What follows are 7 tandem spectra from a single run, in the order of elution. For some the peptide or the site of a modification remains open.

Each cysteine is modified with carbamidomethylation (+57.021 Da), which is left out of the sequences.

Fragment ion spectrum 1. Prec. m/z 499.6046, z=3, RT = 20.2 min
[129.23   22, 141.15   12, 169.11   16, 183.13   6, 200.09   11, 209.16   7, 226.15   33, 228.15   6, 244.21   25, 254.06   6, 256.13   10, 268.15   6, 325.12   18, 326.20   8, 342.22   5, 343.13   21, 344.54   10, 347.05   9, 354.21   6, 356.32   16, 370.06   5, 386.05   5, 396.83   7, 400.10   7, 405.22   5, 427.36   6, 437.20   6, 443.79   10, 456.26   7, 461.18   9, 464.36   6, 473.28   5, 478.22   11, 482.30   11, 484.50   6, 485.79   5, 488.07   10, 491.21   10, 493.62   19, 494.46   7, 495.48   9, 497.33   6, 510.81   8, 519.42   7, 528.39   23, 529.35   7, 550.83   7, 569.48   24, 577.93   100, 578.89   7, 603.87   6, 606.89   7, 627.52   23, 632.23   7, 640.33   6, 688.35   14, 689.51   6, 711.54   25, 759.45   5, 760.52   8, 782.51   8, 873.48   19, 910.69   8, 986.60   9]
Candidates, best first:
#1 N[Deamidated]KVPALNACPQKR	0.98
Protein: Small ribosomal subunit protein uS12 (rpsL, A9W4P6) | Measured neutral mass: 1495.792 Da
Fragment matches:
[129.23   22 [?], 141.15   12 [?], 169.11   16 [?], 183.13   6 [?], 200.09   11 [?], 209.16   7 [?], 226.15   33 [b2-H2O+], 228.15   6 [?], 244.21   25 [b2+], 254.06   6 [?], 256.13   10 [b5++], 268.15   6 [?], 325.12   18 [?], 326.20   8 [?], 342.22   5 [?], 343.13   21 [b3+], 344.54   10 [?], 347.05   9 [?], 354.21   6 [?], 356.32   16 [?], 370.06   5 [?], 386.05   5 [?], 396.83   7 [?], 400.10   7 [?], 405.22   5 [b8++], 427.36   6 [?], 437.20   6 [y7++], 443.79   10 [?], 456.26   7 [?], 461.18   9 [?], 464.36   6 [?], 473.28   5 [?], 478.22   11 [?], 482.30   11 [?], 484.50   6 [?], 485.79   5 [?], 488.07   10 [?], 491.21   10 [?], 493.62   19 [?], 494.46   7 [?], 495.48   9 [?], 497.33   6 [?], 510.81   8 [?], 519.42   7 [?], 528.39   23 [y4+], 529.35   7 [?], 550.83   7 [?], 569.48   24 [?], 577.93   100 [y10++], 578.89   7 [?], 603.87   6 [?], 606.89   7 [?], 627.52   23 [y11++], 632.23   7 [?], 640.33   6 [?], 688.35   14 [y5+], 689.51   6 [y5+ M+1], 711.54   25 [?], 759.45   5 [y6+], 760.52   8 [?], 782.51   8 [?], 873.48   19 [y7+], 910.69   8 [?], 986.60   9 [y8+]]

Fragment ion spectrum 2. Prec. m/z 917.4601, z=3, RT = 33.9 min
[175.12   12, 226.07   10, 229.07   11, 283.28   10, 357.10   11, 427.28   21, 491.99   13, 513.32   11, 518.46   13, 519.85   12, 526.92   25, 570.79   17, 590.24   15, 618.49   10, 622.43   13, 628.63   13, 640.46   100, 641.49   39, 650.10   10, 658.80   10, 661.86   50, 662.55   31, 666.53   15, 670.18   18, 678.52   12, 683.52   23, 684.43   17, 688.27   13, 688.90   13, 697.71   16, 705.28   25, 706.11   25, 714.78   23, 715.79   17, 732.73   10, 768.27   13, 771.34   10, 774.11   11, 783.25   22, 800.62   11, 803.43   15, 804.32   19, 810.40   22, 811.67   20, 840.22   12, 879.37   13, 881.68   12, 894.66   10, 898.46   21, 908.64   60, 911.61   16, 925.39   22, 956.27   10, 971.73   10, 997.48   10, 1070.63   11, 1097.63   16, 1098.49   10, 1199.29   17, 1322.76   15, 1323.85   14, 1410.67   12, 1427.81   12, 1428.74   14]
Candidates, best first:
#1 QRQAAQSQTAQTGAPQTADGIPSPSPR at M+1	0.90
Protein: Membrane protein insertase YidC (yidC, A9W590) | Measured neutral mass: 2749.358 Da (M+1 peak)
Fragment matches:
[175.12   12 [y1+], 226.07   10 [?], 229.07   11 [?], 283.28   10 [?], 357.10   11 [?], 427.28   21 [?], 491.99   13 [?], 513.32   11 [?], 518.46   13 [?], 519.85   12 [?], 526.92   25 [?], 570.79   17 [?], 590.24   15 [?], 618.49   10 [?], 622.43   13 [y6-H2O+], 628.63   13 [?], 640.46   100 [y6+], 641.49   39 [y6+ M+1], 650.10   10 [?], 658.80   10 [?], 661.86   50 [y13++], 662.55   31 [?], 666.53   15 [?], 670.18   18 [?], 678.52   12 [?], 683.52   23 [b6+], 684.43   17 [?], 688.27   13 [?], 688.90   13 [?], 697.71   16 [y14++], 705.28   25 [?], 706.11   25 [?], 714.78   23 [b14++], 715.79   17 [?], 732.73   10 [?], 768.27   13 [?], 771.34   10 [?], 774.11   11 [?], 783.25   22 [?], 800.62   11 [?], 803.43   15 [?], 804.32   19 [?], 810.40   22 [y8+], 811.67   20 [?], 840.22   12 [?], 879.37   13 [?], 881.68   12 [?], 894.66   10 [?], 898.46   21 [b8+], 908.64   60 [?], 911.61   16 [?], 925.39   22 [y9+], 956.27   10 [?], 971.73   10 [?], 997.48   10 [?], 1070.63   11 [b10+], 1097.63   16 [y11+], 1098.49   10 [y11+ M+1], 1199.29   17 [?], 1322.76   15 [y13+], 1323.85   14 [y13+ M+1], 1410.67   12 [?], 1427.81   12 [b14+], 1428.74   14 [?]]

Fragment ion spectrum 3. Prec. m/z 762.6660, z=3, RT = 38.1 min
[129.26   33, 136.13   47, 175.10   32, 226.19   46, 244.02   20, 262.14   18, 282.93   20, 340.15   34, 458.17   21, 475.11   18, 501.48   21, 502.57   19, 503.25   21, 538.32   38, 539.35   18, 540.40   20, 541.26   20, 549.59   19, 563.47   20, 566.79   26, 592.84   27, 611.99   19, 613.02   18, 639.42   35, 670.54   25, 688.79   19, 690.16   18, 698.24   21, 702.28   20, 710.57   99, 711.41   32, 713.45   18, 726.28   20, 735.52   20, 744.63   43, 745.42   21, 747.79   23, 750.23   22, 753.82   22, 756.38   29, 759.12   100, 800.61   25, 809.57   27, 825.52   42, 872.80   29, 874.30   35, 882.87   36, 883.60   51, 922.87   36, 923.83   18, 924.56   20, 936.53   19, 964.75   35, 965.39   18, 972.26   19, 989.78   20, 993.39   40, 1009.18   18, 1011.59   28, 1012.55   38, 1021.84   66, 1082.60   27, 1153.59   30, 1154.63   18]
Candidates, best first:
#1 ENGGYM[Oxidation]TPHEAAGEDATYISR at M+1	0.99
Measured neutral mass: 2284.976 Da (M+1 peak)
Fragment matches:
[129.26   33 [?], 136.13   47 [imm Y], 175.10   32 [y1+], 226.19   46 [b2-H2O+], 244.02   20 [?], 262.14   18 [y2+], 282.93   20 [?], 340.15   34 [b4-H2O+], 458.17   21 [?], 475.11   18 [?], 501.48   21 [?], 502.57   19 [?], 503.25   21 [b5-H2O+], 538.32   38 [y4+], 539.35   18 [y4+ M+1], 540.40   20 [?], 541.26   20 [?], 549.59   19 [?], 563.47   20 [?], 566.79   26 [b10++], 592.84   27 [?], 611.99   19 [?], 613.02   18 [?], 639.42   35 [y5+], 670.54   25 [?], 688.79   19 [?], 690.16   18 [?], 698.24   21 [?], 702.28   20 [?], 710.57   99 [y13++ or y6+], 711.41   32 [?], 713.45   18 [?], 726.28   20 [?], 735.52   20 [?], 744.63   43 [?], 745.42   21 [?], 747.79   23 [?], 750.23   22 [?], 753.82   22 [?], 756.38   29 [prec-H2O+++], 759.12   100 [y14++], 800.61   25 [y15-H2O++], 809.57   27 [y15++], 825.52   42 [y7+], 872.80   29 [?], 874.30   35 [b17++], 882.87   36 [y16++], 883.60   51 [?], 922.87   36 [?], 923.83   18 [?], 924.56   20 [?], 936.53   19 [y8-H2O+], 964.75   35 [y17++], 965.39   18 [?], 972.26   19 [?], 989.78   20 [?], 993.39   40 [y18++], 1009.18   18 [?], 1011.59   28 [y9+], 1012.55   38 [b19++], 1021.84   66 [y19++], 1082.60   27 [y10+], 1153.59   30 [y11+], 1154.63   18 [y11+ M+1]]

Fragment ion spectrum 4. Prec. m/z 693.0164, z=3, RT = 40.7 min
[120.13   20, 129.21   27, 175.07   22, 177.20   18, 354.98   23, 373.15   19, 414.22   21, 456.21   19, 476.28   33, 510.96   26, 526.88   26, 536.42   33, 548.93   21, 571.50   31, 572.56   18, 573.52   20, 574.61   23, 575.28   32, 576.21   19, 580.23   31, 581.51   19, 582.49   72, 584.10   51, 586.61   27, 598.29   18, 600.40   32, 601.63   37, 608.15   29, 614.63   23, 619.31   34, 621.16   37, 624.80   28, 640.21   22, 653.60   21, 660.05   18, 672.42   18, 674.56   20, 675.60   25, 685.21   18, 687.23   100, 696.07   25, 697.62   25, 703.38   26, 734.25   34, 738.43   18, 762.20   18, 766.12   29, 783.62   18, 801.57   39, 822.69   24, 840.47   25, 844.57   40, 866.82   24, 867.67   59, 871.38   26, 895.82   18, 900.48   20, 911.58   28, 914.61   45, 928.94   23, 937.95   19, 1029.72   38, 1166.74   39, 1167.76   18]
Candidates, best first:
#1 RGFN[Deamidated]NIHAHDLNEVNLGR	0.80
#2 RGFNN[Deamidated]IHAHDLNEVNLGR	0.15
Same sequence; the site is what is uncertain.
Protein: Large ribosomal subunit protein uL15 (rplO, A9W4S1) | Measured neutral mass: 2076.027 Da
Fragment matches for the first candidate:
[120.13   20 [imm F], 129.21   27 [a1+], 175.07   22 [?], 177.20   18 [?], 354.98   23 [?], 373.15   19 [?], 414.22   21 [?], 456.21   19 [?], 476.28   33 [b4+], 510.96   26 [?], 526.88   26 [?], 536.42   33 [?], 548.93   21 [?], 571.50   31 [?], 572.56   18 [?], 573.52   20 [?], 574.61   23 [?], 575.28   32 [?], 576.21   19 [?], 580.23   31 [?], 581.51   19 [?], 582.49   72 [b10++], 584.10   51 [y10++], 586.61   27 [?], 598.29   18 [?], 600.40   32 [?], 601.63   37 [?], 608.15   29 [?], 614.63   23 [?], 619.31   34 [y11++], 621.16   37 [?], 624.80   28 [?], 640.21   22 [?], 653.60   21 [?], 660.05   18 [?], 672.42   18 [?], 674.56   20 [?], 675.60   25 [?], 685.21   18 [?], 687.23   100 [?], 696.07   25 [b12++], 697.62   25 [?], 703.38   26 [b6+], 734.25   34 [?], 738.43   18 [?], 762.20   18 [?], 766.12   29 [?], 783.62   18 [?], 801.57   39 [y7+], 822.69   24 [?], 840.47   25 [b7+], 844.57   40 [?], 866.82   24 [?], 867.67   59 [?], 871.38   26 [?], 895.82   18 [?], 900.48   20 [?], 911.58   28 [b8+], 914.61   45 [y8+], 928.94   23 [?], 937.95   19 [?], 1029.72   38 [y9+], 1166.74   39 [y10+], 1167.76   18 [y10+ M+1]]

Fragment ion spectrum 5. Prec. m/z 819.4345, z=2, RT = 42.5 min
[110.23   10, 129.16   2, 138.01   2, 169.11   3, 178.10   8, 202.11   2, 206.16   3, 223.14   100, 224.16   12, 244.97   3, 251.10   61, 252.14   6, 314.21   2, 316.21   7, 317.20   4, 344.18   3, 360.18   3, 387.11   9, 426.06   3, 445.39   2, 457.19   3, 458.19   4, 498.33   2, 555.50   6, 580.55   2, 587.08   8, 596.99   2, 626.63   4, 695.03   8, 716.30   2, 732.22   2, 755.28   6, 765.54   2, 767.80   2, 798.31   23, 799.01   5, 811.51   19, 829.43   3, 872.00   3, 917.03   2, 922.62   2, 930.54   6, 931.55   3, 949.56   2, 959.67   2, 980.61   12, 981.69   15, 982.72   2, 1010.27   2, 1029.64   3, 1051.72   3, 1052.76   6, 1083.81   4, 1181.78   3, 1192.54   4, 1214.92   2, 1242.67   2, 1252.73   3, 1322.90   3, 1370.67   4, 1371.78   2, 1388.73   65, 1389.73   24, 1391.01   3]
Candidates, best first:
#1 [Carbamyl]-SGGAAAEAPKAEPIAVR	0.40
Measured neutral mass: 1636.854 Da
Fragment matches:
[110.23   10 [?], 129.16   2 [?], 138.01   2 [?], 169.11   3 [?], 178.10   8 [?], 202.11   2 [?], 206.16   3 [?], 223.14   100 [?], 224.16   12 [?], 244.97   3 [b3+], 251.10   61 [?], 252.14   6 [?], 314.21   2 [?], 316.21   7 [b4+], 317.20   4 [?], 344.18   3 [?], 360.18   3 [?], 387.11   9 [b5+], 426.06   3 [?], 445.39   2 [?], 457.19   3 [?], 458.19   4 [?], 498.33   2 [?], 555.50   6 [y5+], 580.55   2 [?], 587.08   8 [b7+], 596.99   2 [?], 626.63   4 [?], 695.03   8 [?], 716.30   2 [?], 732.22   2 [?], 755.28   6 [?], 765.54   2 [?], 767.80   2 [?], 798.31   23 [?], 799.01   5 [?], 811.51   19 [?], 829.43   3 [?], 872.00   3 [?], 917.03   2 [?], 922.62   2 [?], 930.54   6 [?], 931.55   3 [?], 949.56   2 [?], 959.67   2 [?], 980.61   12 [y9+], 981.69   15 [?], 982.72   2 [?], 1010.27   2 [?], 1029.64   3 [?], 1051.72   3 [y10+], 1052.76   6 [?], 1083.81   4 [?], 1181.78   3 [?], 1192.54   4 [?], 1214.92   2 [?], 1242.67   2 [?], 1252.73   3 [?], 1322.90   3 [y13+], 1370.67   4 [?], 1371.78   2 [?], 1388.73   65 [?], 1389.73   24 [?], 1391.01   3 [?]]

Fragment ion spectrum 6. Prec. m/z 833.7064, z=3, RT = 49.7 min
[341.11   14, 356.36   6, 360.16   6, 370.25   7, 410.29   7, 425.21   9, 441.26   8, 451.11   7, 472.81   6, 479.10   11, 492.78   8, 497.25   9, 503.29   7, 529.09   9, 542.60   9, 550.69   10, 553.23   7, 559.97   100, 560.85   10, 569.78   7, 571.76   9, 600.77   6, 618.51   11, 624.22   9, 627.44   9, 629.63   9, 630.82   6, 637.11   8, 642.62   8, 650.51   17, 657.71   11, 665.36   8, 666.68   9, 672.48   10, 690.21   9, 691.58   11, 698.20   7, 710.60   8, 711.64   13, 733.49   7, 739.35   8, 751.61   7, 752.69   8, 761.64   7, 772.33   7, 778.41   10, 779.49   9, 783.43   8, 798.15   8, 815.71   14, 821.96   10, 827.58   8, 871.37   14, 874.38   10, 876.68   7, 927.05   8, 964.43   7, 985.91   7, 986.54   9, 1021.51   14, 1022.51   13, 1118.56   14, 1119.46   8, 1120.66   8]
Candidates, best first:
#1 LGEAMYAASQTEGAPGADGAASTDEK at M+1	0.90
Protein: Chaperone protein DnaK (dnaK, A9W6R7) | Measured neutral mass: 2498.097 Da (M+1 peak)
Fragment matches:
[341.11   14 [?], 356.36   6 [?], 360.16   6 [?], 370.25   7 [?], 410.29   7 [?], 425.21   9 [?], 441.26   8 [?], 451.11   7 [?], 472.81   6 [?], 479.10   11 [?], 492.78   8 [?], 497.25   9 [?], 503.29   7 [?], 529.09   9 [?], 542.60   9 [?], 550.69   10 [?], 553.23   7 [?], 559.97   100 [y12++], 560.85   10 [?], 569.78   7 [?], 571.76   9 [?], 600.77   6 [?], 618.51   11 [?], 624.22   9 [?], 627.44   9 [?], 629.63   9 [?], 630.82   6 [?], 637.11   8 [?], 642.62   8 [?], 650.51   17 [?], 657.71   11 [?], 665.36   8 [b6+], 666.68   9 [?], 672.48   10 [?], 690.21   9 [?], 691.58   11 [?], 698.20   7 [?], 710.60   8 [?], 711.64   13 [?], 733.49   7 [?], 739.35   8 [?], 751.61   7 [?], 752.69   8 [?], 761.64   7 [?], 772.33   7 [?], 778.41   10 [y8+], 779.49   9 [?], 783.43   8 [?], 798.15   8 [?], 815.71   14 [?], 821.96   10 [?], 827.58   8 [prec-H2O+++], 871.37   14 [?], 874.38   10 [?], 876.68   7 [?], 927.05   8 [?], 964.43   7 [y10+], 985.91   7 [?], 986.54   9 [?], 1021.51   14 [y11+], 1022.51   13 [?], 1118.56   14 [y12+], 1119.46   8 [y12+ M+1], 1120.66   8 [?]]

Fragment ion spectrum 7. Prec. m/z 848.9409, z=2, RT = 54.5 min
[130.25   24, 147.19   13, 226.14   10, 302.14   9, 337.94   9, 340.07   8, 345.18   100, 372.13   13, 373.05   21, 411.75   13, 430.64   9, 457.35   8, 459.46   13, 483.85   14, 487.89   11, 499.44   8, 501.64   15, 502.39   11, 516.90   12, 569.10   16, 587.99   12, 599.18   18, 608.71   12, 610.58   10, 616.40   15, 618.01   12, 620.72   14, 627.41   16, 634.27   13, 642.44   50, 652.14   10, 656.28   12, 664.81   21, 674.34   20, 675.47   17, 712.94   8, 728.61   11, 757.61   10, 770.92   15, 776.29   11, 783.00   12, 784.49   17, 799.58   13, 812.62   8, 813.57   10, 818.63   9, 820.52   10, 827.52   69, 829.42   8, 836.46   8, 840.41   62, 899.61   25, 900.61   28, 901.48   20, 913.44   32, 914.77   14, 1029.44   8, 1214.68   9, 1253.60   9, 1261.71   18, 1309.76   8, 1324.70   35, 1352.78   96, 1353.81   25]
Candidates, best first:
#1 [Carbamyl]-TSGGRNPVTPWGVPTK	0.75
Measured neutral mass: 1695.867 Da
Fragment matches:
[130.25   24 [y1-NH3+], 147.19   13 [y1+], 226.14   10 [?], 302.14   9 [?], 337.94   9 [?], 340.07   8 [?], 345.18   100 [y3+], 372.13   13 [?], 373.05   21 [?], 411.75   13 [?], 430.64   9 [?], 457.35   8 [?], 459.46   13 [?], 483.85   14 [?], 487.89   11 [?], 499.44   8 [?], 501.64   15 [?], 502.39   11 [?], 516.90   12 [?], 569.10   16 [?], 587.99   12 [?], 599.18   18 [b6-NH3+ or b11++], 608.71   12 [?], 610.58   10 [?], 616.40   15 [b6+], 618.01   12 [?], 620.72   14 [?], 627.41   16 [?], 634.27   13 [?], 642.44   50 [?], 652.14   10 [?], 656.28   12 [?], 664.81   21 [?], 674.34   20 [?], 675.47   17 [?], 712.94   8 [?], 728.61   11 [?], 757.61   10 [?], 770.92   15 [?], 776.29   11 [?], 783.00   12 [?], 784.49   17 [y7+], 799.58   13 [?], 812.62   8 [b8+], 813.57   10 [?], 818.63   9 [?], 820.52   10 [?], 827.52   69 [?], 829.42   8 [?], 836.46   8 [?], 840.41   62 [prec-H2O++], 899.61   25 [?], 900.61   28 [?], 901.48   20 [?], 913.44   32 [b9+], 914.77   14 [?], 1029.44   8 [?], 1214.68   9 [?], 1253.60   9 [b12+], 1261.71   18 [?], 1309.76   8 [?], 1324.70   35 [?], 1352.78   96 [b13+], 1353.81   25 [b13+ M+1]]

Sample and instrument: Organism of origin: Methylorubrum extorquens PA1. Conditions of this sample: strain: PA1; material: bacterial cells. The sample was digested using trypsin. Instrument: Orbitrap Fusion (fragmentation by HCD). Fragment masses are of low resolution, good to about 0.5 m/z.